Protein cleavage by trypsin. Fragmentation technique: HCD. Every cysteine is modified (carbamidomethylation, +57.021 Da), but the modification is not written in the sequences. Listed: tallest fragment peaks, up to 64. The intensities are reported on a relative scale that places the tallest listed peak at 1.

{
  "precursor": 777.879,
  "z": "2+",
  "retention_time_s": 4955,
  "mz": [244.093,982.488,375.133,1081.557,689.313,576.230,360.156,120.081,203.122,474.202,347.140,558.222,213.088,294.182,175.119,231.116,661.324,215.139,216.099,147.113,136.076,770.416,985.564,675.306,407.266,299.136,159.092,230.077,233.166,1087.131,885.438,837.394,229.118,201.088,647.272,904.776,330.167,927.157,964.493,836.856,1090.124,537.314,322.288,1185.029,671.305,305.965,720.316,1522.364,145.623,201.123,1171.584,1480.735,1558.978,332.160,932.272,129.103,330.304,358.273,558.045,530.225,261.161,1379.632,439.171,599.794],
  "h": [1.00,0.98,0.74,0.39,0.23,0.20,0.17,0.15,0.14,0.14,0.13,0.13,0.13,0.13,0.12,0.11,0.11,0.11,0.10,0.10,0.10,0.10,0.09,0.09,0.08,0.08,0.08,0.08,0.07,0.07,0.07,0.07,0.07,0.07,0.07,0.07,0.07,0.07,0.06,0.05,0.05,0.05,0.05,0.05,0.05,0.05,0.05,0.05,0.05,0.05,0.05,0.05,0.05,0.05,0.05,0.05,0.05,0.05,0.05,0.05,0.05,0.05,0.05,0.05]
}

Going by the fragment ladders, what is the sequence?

Converting the precursor at m/z 777.879 (2+) to neutral mass gives 1553.743 Da.

The y series is read from the C-terminus and starts from water plus a proton (19.018):
y1 147.113: +128.095 = K
y2 294.182: +147.069 = F
y3 407.266: +113.084 = L/I
y ion 770.416: +363.150 = a stretch that the mass alone does not identify
y ion 885.438: +115.022 = D
y ion 982.488: +97.050 = P
y ion 1081.557: +99.069 = V
Mass difference, last y ion to MH+: 473.19 = a stretch that the mass alone does not identify

The b ions, taken from the N-terminus, build up from a proton (1.007):
b2 244.093: +243.086 = maybe D + Q, or E + N, or G + W; order not shown
b3 375.133: +131.040 = M
b4 474.202: +99.069 = V

That gives [243.086]MVVPD[363.150]LFK; these steps do not settle the rest. Mass does not tell L from I, so L stands for either.

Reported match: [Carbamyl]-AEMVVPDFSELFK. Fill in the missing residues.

243.086 Da is [Carbamyl]-AE, whose residues add up to 243.086.
363.150 Da is FSE, whose residues add up to 363.143.
The whole peptide comes to 1553.744 Da, against 1553.743 measured.

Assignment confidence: 99%
Matched peaks: y1 = 147.113 | y2 = 294.182 | y3 = 407.266 | y6 = 770.416 | y7 = 885.438 | y8 = 982.488 | y9 = 1081.557 | b2 = 244.093 | b3 = 375.133 | b4 = 474.202 | y1-H2O = 129.103 | a2 = 216.099 | a3 = 347.140 | int MV-CO = 203.122 | int PD = 213.088 | int MV = 231.116 | int LF-CO = 233.166 | int LF = 261.161 | int SEL = 330.167 | int PDF = 360.156 | int PDFSE = 576.230 | int PDFSEL = 689.313 | imm F = 120.081